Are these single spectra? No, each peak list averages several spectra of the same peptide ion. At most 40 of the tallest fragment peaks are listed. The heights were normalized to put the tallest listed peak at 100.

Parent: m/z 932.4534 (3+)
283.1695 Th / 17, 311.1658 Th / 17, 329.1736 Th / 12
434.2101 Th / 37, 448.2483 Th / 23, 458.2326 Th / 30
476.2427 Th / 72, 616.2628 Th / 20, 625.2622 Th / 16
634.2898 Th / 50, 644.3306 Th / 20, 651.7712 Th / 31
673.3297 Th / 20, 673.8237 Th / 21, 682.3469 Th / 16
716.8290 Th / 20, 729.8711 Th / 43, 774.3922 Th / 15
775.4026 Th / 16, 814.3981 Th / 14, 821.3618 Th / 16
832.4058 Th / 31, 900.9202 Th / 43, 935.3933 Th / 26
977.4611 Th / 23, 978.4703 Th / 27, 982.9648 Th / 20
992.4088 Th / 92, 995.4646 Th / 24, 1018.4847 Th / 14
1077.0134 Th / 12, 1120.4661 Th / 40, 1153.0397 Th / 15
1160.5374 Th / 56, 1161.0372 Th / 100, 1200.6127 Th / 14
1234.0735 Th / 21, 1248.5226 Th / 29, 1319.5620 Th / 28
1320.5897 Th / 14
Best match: AASVFPASTYPGLTIAQQGDWEAC[Carbamidomethyl]VR, near certain, 99%
Theoretical neutral mass: 2794.3385 Da
Stretches of unproven order: A1-V4, P6-A7, S8-T9, P11-T14, D20-W21, E22-A23, C24-R26
Identified fragments: {"y3": 434.2101, "y5": 634.2898, "y7": 935.3933, "y8": 992.4088, "y9": 1120.4661, "y10": 1248.5226, "y11": 1319.5620, "y12^2": 716.8290, "y16^2": 900.9202, "y21^2": 1160.5374, "y22^2": 1234.0735, "b4": 329.1736, "b5": 476.2427, "b7": 644.3306, "b9": 832.4058, "b10": 995.4646, "y11-17^2": 651.7712, "b4-18": 311.1658, "b5-18": 458.2326, "b9-18": 814.3981, "b10-18": 977.4611, "a5": 448.2483, "b10-18 isotope": 978.4703, "y21^2 isotope": 1161.0372}

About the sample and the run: Sample: Zea mays. Fragmentation method: CID.